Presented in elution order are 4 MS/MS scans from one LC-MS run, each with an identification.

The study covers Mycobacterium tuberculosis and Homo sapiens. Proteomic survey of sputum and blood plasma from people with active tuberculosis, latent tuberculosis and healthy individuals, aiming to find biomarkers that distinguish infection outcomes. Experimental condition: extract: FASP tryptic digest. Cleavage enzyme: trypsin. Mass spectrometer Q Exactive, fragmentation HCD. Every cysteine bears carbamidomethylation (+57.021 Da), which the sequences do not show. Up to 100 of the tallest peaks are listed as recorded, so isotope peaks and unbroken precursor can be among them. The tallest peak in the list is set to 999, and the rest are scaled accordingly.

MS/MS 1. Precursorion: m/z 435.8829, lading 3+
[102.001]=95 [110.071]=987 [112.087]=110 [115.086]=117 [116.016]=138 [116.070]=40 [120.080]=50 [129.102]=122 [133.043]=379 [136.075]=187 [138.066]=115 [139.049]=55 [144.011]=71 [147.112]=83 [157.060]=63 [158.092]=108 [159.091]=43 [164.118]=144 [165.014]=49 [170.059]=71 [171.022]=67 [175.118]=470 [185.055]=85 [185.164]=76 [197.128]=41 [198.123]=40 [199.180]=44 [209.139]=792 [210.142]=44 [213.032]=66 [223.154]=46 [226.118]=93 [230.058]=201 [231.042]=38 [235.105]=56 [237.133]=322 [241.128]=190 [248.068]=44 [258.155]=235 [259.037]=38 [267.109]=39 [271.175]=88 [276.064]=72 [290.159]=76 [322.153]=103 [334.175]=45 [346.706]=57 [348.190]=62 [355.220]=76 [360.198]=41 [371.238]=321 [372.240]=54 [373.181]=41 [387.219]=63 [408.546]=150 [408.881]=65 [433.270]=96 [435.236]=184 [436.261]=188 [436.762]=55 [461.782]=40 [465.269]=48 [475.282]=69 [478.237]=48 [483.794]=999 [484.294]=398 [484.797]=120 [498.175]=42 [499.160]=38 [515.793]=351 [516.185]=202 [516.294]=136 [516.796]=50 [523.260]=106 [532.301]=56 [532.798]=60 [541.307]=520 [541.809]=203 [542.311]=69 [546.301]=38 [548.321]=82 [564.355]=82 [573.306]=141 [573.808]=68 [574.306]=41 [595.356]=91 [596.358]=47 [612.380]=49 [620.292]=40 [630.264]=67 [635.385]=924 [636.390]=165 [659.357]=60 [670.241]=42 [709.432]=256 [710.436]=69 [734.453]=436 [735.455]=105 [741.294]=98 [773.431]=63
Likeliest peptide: CDTRPQLLM[+15.9949]R
Estimated probability: 0.99
Share of listed intensity explained: 43% | Protein: Integrin beta-2 (ITGB2, P05107)
Identified fragments: 175.12 is y_1; 322.15 is y_2; 548.32 is y_4; 773.43 is y_6; 387.22 is y_6++; 465.27 is y_7++; 515.79 is y_8++; 573.31 is y_9++; 276.06 is b_2; 267.11 is b_4++; 630.26 is b_5; 158.09 is y_1-NH3; 258.16 is y_2-CH4SO; 371.24 is y_3-CH4SO; 612.38 is y_5-CH4SO; 659.36 is y_5-NH3; 709.43 is y_6-CH4SO; 355.22 is y_6-CH4SO++; 433.27 is y_7-CH4SO++; 483.79 is y_8-CH4SO++; 541.31 is y_9-CH4SO++; 516.19 is b_4-NH3; 741.29 is b_6-NH3; 133.04 is a_1; 248.07 is a_2; 112.09 is R-NH3 immonium; 372.24 is y_3-CH4SO 13C; 484.29 is y_8-CH4SO++ 13C; 484.80 is y_8-CH4SO++ 13C2; 516.29 is y_8++ 13C; 516.80 is y_8++ 13C2; 541.81 is y_9-CH4SO++ 13C; 542.31 is y_9-CH4SO++ 13C2; 573.81 is y_9++ 13C; 574.31 is y_9++ 13C2; 710.44 is y_6-CH4SO 13C

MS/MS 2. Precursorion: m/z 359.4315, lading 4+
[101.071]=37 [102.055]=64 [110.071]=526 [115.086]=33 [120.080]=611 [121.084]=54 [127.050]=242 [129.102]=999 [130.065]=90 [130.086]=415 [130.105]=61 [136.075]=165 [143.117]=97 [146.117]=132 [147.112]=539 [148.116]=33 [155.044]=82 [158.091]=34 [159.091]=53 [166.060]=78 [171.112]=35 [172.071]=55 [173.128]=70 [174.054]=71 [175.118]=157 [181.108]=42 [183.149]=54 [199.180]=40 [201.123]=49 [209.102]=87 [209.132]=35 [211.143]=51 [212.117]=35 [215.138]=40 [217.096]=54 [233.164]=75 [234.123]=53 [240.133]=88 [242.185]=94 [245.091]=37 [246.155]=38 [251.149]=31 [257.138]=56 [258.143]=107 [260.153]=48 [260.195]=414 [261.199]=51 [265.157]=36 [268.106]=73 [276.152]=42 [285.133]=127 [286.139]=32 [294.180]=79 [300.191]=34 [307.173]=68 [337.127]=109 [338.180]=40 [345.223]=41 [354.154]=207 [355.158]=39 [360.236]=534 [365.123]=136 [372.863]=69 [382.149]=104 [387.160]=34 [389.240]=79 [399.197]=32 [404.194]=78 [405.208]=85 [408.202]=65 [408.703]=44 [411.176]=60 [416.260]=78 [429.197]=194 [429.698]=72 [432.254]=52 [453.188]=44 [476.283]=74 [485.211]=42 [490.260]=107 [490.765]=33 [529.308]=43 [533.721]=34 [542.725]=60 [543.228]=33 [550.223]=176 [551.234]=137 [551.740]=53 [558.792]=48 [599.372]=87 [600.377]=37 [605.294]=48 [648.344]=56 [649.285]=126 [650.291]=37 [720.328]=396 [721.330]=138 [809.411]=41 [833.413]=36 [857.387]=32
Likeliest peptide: GNFHAVYRDDLK
Estimated probability: 0.99
Share of listed intensity explained: 43% | Protein: Protein S100-A8 (S100A8, P05109)
Identified fragments: 147.11 is y_1; 260.20 is y_2; 809.41 is y_6; 405.21 is y_6++; 490.26 is y_8++; 558.79 is y_9++; 372.86 is y_9+++; 172.07 is b_2; 129.10 is y_1-H2O; 130.09 is y_1-NH3; 242.19 is y_2-H2O; 155.04 is b_2-NH3; 387.16 is RDD internal; 550.22 is YRDD internal; 110.07 is H immonium; 120.08 is F immonium; 136.08 is Y immonium; 121.08 is F immonium 13C; 130.11 is y_1-H2O 13C; 148.12 is y_1 13C; 261.20 is y_2 13C; 490.77 is y_8++ 13C

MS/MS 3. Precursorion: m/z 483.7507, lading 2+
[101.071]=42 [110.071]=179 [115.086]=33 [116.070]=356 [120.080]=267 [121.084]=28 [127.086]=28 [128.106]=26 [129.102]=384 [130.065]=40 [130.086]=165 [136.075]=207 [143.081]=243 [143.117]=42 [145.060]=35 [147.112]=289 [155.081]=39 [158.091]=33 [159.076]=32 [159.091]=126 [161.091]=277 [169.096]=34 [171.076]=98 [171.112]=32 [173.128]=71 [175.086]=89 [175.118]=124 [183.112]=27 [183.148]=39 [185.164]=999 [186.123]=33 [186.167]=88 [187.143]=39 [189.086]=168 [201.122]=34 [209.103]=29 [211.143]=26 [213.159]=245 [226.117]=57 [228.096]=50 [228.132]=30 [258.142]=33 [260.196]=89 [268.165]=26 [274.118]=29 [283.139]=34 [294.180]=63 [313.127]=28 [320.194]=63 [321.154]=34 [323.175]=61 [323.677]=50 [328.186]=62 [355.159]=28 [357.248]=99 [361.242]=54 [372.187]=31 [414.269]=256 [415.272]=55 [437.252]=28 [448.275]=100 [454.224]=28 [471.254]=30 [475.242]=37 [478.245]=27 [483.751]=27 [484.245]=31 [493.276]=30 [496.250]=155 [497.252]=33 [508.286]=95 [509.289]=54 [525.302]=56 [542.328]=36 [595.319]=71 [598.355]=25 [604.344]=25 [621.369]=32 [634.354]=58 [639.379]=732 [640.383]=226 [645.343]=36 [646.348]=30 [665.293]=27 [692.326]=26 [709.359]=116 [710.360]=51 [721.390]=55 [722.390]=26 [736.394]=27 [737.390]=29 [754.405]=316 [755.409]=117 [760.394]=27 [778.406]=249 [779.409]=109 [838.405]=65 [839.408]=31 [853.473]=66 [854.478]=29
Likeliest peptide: SGINVGTYR
Estimated probability: 0.90
Share of listed intensity explained: 12%
Identified fragments: 175.12 is y_1; 496.25 is y_4; 595.32 is y_5; 709.36 is y_6; 145.06 is b_2; 258.14 is b_3; 372.19 is b_4; 471.25 is b_5; 158.09 is y_1-NH3; 321.15 is y_2-NH3; 478.25 is y_4-H2O; 692.33 is y_6-NH3; 355.16 is b_4-NH3; 454.22 is b_5-NH3; 475.24 is prec-NH3++; 483.75 is prec++; 136.08 is Y immonium; 497.25 is y_4 13C; 710.36 is y_6 13C
Apparently also in the isolation window: STGSWSTLK, 2+, precursor 483.75. Ions: 147.11 is y_1; 189.09 is b_2; 260.20 is y_2; 361.24 is y_3; 448.28 is y_4; 634.35 is y_5; 721.39 is y_6; 778.41 is y_7

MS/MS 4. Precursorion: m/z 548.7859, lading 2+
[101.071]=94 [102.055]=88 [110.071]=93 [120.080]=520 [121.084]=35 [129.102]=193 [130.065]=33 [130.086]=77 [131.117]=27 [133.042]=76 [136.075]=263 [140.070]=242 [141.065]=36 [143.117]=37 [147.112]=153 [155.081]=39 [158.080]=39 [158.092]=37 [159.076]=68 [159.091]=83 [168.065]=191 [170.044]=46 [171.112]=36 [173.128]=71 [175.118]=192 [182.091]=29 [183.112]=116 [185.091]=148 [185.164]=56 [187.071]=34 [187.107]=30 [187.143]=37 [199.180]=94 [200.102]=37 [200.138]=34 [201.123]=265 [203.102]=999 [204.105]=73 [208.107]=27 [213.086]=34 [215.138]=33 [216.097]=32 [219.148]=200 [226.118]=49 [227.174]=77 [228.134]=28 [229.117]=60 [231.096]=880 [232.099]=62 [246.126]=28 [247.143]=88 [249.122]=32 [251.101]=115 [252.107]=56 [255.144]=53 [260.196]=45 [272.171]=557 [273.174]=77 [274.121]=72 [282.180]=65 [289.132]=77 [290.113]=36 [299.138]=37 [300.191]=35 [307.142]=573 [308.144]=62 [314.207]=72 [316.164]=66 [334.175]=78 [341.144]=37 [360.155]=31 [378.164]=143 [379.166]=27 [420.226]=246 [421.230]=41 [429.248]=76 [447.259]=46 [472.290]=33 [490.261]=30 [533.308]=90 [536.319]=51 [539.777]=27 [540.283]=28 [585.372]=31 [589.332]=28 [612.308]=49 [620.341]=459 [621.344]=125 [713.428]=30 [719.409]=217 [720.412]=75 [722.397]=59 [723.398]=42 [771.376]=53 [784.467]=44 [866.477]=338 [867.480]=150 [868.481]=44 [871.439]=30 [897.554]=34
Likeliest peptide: TEFVSLLCK
Estimated probability: 0.99
Share of listed intensity explained: 66% | Protein: Unconventional myosin-If (MYO1F, O00160)
Identified fragments: 147.11 is y_1; 307.14 is y_2; 420.23 is y_3; 533.31 is y_4; 620.34 is y_5; 719.41 is y_6; 866.48 is y_7; 231.10 is b_2; 378.16 is b_3; 129.10 is y_1-H2O; 130.09 is y_1-NH3; 289.13 is y_2-H2O; 290.11 is y_2-NH3; 213.09 is b_2-H2O; 360.16 is b_3-H2O; 203.10 is a_2; 539.78 is prec-H2O++; 173.13 is SL-CO internal; 183.11 is SL-H2O internal; 187.11 is VS internal; 199.18 is LL-CO internal; 201.12 is SL internal; 219.15 is FV-CO internal; 227.17 is LL internal; 246.13 is LC-CO internal; 247.14 is FV internal; 274.12 is LC internal; 282.18 is VSL-H2O internal; 300.19 is VSL internal; 314.21 is SLL internal; 316.16 is FVS-H2O internal; 334.18 is FVS internal; 447.26 is FVSL internal; 102.06 is E immonium; 120.08 is F immonium; 133.04 is C(cam) immonium; 121.08 is F immonium 13C; 204.11 is a_2 13C; 232.10 is b_2 13C; 308.14 is y_2 13C; 379.17 is b_3 13C; 421.23 is y_3 13C; 540.28 is prec-H2O++ 13C; 621.34 is y_5 13C; 720.41 is y_6 13C; 867.48 is y_7 13C; 868.48 is y_7 13C2